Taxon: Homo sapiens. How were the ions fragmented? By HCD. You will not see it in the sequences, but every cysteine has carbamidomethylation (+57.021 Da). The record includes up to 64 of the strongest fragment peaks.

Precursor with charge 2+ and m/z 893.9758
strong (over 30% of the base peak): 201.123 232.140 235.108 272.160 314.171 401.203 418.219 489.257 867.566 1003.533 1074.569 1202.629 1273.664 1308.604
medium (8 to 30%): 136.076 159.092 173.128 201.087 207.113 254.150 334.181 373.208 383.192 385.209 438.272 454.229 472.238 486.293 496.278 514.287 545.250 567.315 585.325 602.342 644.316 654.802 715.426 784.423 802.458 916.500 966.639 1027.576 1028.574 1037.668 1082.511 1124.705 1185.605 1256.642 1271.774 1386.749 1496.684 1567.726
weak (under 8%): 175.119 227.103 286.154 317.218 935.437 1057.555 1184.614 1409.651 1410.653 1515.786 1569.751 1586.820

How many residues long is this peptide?
17 residues long.

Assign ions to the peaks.
ion	m/z
imm(W)	159.092
a2	173.128
y1	175.119
int(AE)	201.087
b2	201.123
y2	232.140
b3-H2O	254.150
b3	272.160
int(IAE)	314.171
a4	373.208
b4-H2O	383.192
int(AELA)	385.209
b4	401.203
y3	418.219
a5	486.293
y4	489.257
b5-H2O	496.278
b5	514.287
b6-H2O	567.315
b6	585.325
y5	602.342
y6	715.426
b8	784.423
y7	802.458
y8	916.500
y9	1003.533
y10	1074.569
y11-H2O	1184.614
b12	1185.605
y11	1202.629
y12-NH3	1256.642
y12	1273.664
y13	1386.749
y14	1515.786
y15	1586.820

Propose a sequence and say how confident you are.
SIAELAQASNSLIAWGR
Confidence: very strong
Other contenders: nothing close

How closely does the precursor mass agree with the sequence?
Referenced to the computed m/z of 893.9759, the error is -0.2 ppm.

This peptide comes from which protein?
DDRGK domain-containing protein 1 (DDRGK1, Q96HY6), residues 290 to 306.

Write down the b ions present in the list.
b2, b3, b4, b5, b6, b8 and b12.